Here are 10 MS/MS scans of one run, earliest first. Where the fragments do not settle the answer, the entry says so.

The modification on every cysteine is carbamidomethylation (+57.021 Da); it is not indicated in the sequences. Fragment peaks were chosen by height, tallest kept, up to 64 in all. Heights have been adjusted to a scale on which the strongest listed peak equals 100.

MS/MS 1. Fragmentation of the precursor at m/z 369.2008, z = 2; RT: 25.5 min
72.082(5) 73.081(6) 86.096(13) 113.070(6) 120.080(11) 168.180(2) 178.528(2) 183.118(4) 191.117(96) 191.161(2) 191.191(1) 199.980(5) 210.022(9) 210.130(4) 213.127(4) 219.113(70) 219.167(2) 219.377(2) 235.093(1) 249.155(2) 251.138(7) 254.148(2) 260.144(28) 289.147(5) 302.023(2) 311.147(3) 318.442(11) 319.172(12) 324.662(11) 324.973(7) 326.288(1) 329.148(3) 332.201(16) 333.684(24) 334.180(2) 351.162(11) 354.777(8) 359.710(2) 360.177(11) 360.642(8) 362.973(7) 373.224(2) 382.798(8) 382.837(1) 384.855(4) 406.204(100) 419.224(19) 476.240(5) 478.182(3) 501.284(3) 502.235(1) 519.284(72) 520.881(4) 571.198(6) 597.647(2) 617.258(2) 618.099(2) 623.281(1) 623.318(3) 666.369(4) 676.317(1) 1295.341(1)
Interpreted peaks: 86.096: immonium L/I; 120.080: immonium F; 191.117: a2; 219.113: b2; 251.138: y5-H2O²⁺; 260.144: y5²⁺; 319.172: y3; 332.201: b3; 333.684: y6²⁺; 406.204: y4; 419.224: b4; 501.284: y5-H2O; 519.284: y5; 666.369: y6
Possible peptides: {"AFLSGSR": "80%"}

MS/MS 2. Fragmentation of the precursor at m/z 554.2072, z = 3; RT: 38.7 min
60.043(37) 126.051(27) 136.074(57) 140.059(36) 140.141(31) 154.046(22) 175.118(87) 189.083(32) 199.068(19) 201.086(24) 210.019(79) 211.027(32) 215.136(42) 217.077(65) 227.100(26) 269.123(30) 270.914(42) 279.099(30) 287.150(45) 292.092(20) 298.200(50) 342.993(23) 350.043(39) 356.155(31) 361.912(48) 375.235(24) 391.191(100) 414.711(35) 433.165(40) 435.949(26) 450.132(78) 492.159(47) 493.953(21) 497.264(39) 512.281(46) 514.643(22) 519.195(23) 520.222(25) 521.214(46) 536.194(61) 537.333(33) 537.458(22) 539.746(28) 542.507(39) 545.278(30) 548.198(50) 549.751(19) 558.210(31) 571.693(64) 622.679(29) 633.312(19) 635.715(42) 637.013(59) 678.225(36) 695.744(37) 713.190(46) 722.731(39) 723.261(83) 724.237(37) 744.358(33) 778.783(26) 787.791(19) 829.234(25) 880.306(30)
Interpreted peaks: 60.043: a1; 175.118: y1; 189.083: a2; 199.068: b2-H2O; 391.191: y3; 548.198: p-H2O³⁺; 558.210: y9²⁺; 633.312: y5; 713.190: b6; 778.783: y13-NH3²⁺
Possible peptides: {"SEAEEEADELESER and a calcium ion in place of two protons (+37.947 Da), position not fixed by the fragments": "40%"}

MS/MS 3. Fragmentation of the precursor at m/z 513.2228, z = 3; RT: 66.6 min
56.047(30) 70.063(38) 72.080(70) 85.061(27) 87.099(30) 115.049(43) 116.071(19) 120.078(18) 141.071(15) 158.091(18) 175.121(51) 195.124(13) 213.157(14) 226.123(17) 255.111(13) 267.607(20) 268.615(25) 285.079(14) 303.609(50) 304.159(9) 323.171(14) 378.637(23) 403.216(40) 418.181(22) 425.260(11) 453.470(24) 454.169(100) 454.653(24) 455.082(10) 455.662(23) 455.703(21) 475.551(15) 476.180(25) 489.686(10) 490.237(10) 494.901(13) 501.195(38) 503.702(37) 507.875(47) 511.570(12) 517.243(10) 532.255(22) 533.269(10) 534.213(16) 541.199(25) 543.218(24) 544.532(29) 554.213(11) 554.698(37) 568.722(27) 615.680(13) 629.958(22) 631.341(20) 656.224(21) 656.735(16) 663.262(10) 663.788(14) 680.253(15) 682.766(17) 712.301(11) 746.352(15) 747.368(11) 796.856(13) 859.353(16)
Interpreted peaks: 70.063: immonium P; 72.080: immonium V; 115.049: b2; 158.091: y1-NH3; 175.121: y1; 304.159: y2; 534.213: y8-H2O²⁺; 543.218: y8²⁺; 631.341: y5; 663.788: y10²⁺; 712.301: y11²⁺
Possible peptides: {"GGPQIDWDVEVER and a calcium ion in place of two protons (+37.947 Da), position not fixed by the fragments": "90%"}
Protein: Uncharacterized protein (HFX_6075, I3RAE2)
Organism: Haloferax mediterranei

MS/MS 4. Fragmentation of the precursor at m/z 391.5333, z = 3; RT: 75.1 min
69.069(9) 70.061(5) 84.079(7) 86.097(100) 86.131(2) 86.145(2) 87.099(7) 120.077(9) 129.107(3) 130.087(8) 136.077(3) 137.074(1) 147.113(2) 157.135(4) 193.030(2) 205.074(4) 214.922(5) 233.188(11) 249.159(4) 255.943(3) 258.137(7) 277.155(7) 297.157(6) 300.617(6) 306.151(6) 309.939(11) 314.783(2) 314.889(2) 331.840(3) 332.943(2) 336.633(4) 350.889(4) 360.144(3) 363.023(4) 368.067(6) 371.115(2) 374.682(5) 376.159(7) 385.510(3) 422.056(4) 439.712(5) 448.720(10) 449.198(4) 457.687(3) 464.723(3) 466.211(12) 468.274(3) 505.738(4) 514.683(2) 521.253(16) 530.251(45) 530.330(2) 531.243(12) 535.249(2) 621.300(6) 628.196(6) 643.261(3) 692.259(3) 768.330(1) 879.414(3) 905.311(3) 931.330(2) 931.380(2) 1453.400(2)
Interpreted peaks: no ion series assigned
Possible peptides: not identified

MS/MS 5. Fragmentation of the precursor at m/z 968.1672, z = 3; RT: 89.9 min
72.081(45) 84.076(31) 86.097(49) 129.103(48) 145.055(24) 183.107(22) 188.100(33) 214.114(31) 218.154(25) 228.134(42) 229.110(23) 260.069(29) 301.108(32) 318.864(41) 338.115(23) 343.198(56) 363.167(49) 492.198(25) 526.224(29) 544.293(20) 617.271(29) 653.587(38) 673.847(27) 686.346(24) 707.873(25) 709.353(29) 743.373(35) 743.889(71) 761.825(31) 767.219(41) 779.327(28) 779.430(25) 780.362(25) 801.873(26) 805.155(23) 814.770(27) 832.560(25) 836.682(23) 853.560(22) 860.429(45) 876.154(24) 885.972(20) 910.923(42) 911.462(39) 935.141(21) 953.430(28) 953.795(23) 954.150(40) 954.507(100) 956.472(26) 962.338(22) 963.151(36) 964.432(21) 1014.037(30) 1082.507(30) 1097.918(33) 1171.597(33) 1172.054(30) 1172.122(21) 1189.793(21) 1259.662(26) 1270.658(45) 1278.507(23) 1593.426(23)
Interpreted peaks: 72.081: immonium V; 86.097: immonium L/I; 129.103: y1-H2O; 218.154: y2; 363.167: b3; 492.198: b4; 544.293: y10²⁺; 673.847: y13²⁺; 707.873: b12²⁺; 709.353: y14²⁺; 860.429: y8; 1014.037: y20²⁺; 1171.597: b22²⁺; 1259.662: y12; 1270.658: y24²⁺
Possible peptides: {"[Carbamyl]-YGVEMRPLVVNLAASGDVKPSDITEAK": "40%"}

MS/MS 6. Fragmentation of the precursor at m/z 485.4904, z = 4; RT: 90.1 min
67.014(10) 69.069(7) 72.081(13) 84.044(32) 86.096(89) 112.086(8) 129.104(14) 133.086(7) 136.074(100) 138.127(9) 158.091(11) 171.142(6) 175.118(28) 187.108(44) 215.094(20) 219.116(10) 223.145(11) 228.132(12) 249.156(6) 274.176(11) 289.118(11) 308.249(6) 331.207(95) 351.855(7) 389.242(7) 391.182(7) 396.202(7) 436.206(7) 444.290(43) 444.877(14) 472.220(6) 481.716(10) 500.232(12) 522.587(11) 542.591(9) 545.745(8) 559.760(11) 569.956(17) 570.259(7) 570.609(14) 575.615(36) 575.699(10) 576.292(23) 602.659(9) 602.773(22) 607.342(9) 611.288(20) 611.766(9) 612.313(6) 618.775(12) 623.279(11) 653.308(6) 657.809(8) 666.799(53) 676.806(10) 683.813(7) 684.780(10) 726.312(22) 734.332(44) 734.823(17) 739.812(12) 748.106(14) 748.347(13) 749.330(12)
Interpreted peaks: no ion series assigned
Possible peptides: unidentified

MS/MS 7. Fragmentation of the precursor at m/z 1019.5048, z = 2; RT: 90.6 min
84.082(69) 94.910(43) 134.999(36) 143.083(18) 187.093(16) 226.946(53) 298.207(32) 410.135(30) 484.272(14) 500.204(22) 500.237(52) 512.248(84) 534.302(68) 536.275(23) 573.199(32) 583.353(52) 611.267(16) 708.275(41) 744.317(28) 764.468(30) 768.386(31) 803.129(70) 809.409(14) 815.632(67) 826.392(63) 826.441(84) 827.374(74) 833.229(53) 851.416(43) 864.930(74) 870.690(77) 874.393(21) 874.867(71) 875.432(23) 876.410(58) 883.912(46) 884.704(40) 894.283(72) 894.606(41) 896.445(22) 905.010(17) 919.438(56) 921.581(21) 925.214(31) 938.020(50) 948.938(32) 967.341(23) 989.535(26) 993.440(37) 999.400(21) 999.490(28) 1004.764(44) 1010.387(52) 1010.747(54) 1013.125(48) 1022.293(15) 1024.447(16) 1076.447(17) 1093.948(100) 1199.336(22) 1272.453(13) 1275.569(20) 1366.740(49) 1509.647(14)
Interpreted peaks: 143.083: b2; 500.237: b5; 583.353: y5-NH3; 708.275: b7; 826.441: y14²⁺; 875.432: y15-NH3²⁺; 989.535: y8; 1275.569: b12; 1509.647: b14
Possible peptides: {"AAEDLADIEVPEYAQIIR with a sodium ion in place of a proton (+21.982 Da) (unlocalised)": "30%"}

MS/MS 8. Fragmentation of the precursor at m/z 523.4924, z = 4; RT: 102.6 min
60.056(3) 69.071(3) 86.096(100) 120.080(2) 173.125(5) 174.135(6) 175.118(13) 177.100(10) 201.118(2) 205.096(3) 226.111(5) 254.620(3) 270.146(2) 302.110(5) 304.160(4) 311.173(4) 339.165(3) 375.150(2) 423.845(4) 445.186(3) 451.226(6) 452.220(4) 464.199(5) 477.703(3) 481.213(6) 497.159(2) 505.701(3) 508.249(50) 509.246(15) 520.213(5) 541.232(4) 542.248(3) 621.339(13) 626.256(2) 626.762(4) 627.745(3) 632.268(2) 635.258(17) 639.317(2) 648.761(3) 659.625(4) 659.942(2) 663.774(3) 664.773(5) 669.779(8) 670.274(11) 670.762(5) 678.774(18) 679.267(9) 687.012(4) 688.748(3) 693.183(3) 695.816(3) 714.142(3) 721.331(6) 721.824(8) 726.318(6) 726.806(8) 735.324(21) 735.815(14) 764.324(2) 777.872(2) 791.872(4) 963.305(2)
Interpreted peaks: no ion series assigned
Possible peptides: no confident match

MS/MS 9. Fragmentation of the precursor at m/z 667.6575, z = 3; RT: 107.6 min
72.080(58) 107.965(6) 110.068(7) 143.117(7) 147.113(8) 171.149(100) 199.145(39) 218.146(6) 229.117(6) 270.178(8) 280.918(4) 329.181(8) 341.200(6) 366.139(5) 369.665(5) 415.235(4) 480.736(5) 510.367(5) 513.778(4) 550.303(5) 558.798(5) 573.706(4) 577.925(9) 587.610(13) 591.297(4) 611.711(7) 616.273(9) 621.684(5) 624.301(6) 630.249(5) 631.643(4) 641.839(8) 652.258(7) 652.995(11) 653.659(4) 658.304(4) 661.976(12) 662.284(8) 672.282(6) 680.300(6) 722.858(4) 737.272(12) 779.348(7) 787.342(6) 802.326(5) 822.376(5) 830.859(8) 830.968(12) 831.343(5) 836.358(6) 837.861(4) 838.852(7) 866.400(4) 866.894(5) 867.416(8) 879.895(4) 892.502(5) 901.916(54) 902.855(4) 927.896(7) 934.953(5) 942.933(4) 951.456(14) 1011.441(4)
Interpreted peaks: 72.080: immonium V; 147.113: y1; 171.149: a2; 199.145: b2; 218.146: y2; 270.178: b3; 329.181: int VAAS; 480.736: y8²⁺; 661.976: p-NH3³⁺; 662.284: b7-H2O; 680.300: b7; 822.376: y14-NH3²⁺; 866.400: y15²⁺; 901.916: y16²⁺; 942.933: y17-NH3²⁺; 951.456: y17²⁺
Possible peptides: {"VVAASVDTFLHYAEEIAK plus a calcium ion in place of two protons (+37.947 Da), site not determined": "35%"}

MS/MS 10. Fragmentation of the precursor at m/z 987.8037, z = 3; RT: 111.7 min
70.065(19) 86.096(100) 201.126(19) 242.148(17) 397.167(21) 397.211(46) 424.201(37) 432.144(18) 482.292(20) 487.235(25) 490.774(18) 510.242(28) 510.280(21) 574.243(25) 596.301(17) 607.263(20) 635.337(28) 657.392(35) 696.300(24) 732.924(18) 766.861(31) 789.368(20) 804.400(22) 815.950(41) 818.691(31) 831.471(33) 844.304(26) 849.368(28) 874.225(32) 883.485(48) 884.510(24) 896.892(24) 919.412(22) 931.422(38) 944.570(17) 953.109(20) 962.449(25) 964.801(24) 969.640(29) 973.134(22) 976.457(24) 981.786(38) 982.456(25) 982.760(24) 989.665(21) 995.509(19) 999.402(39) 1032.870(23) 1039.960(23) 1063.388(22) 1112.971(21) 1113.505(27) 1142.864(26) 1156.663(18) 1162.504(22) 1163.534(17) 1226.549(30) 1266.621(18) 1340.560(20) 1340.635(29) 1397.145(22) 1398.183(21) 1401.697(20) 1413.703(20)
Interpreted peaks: 70.065: immonium P; 86.096: immonium L/I; 242.148: int GAL; 397.211: b4; 482.292: a5; 510.280: b5; 596.301: int PELQGA; 657.392: y6; 883.485: y8; 981.786: p-H2O³⁺; 1112.971: y20²⁺; 1162.504: y21²⁺; 1226.549: y22²⁺; 1266.621: y12; 1340.635: y24²⁺; 1397.145: y25²⁺; 1413.703: y13
Possible peptides: {"APIDIQVVEGMDEIFPGNDPELQGALR plus a potassium ion in place of a proton (+37.956 Da), site not determined": "40%"}

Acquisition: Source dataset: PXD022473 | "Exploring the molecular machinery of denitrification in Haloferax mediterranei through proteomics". Sample species: Haloferax mediterranei ATCC 33500. Conditions of this sample: strain: R-4 (ATCC 33500); material: membrane fraction (detergent micelles); genotype: wild type; treatment: anaerobic with 50 mM nitrate (denitrifying); time: 6 days anaerobic incubation; medium: 20% salt water with 0.5% yeast extract; extract: Triton X-100 solubilised membrane proteins; method: reversed-phase peptide LC, positive ESI QTOF, Auto MS/MS. The proteins were cleaved with trypsin. The fragments were produced by CID.